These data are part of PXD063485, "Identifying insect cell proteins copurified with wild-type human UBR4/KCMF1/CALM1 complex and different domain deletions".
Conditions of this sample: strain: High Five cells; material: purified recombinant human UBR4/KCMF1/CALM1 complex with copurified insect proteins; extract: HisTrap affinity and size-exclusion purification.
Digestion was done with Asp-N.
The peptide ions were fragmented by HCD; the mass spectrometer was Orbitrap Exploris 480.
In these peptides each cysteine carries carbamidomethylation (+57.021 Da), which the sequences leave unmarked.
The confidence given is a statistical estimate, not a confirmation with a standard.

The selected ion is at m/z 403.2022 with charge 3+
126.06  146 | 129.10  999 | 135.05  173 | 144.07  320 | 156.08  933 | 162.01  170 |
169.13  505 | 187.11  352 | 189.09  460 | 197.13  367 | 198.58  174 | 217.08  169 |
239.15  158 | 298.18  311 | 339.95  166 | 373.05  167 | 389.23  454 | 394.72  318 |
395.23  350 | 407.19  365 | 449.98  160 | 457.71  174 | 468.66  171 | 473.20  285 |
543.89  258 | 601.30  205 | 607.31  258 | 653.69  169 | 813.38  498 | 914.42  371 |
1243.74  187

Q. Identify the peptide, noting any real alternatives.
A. PPVTPDKSTEH (very strong, 99%)

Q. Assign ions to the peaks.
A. 156.08 [y1 +H] | 473.20 [y4 +STE] | 601.30 [y5 +K] | 813.38 [y7 +PD] | 407.19 [y7^2] | 914.42 [y8 +T] | 457.71 [y8^2] | 395.23 [b4] | 607.31 [b6 +PD] | 298.18 [int(PVT)]

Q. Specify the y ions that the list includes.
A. y1, y4, y5, y7 and y8.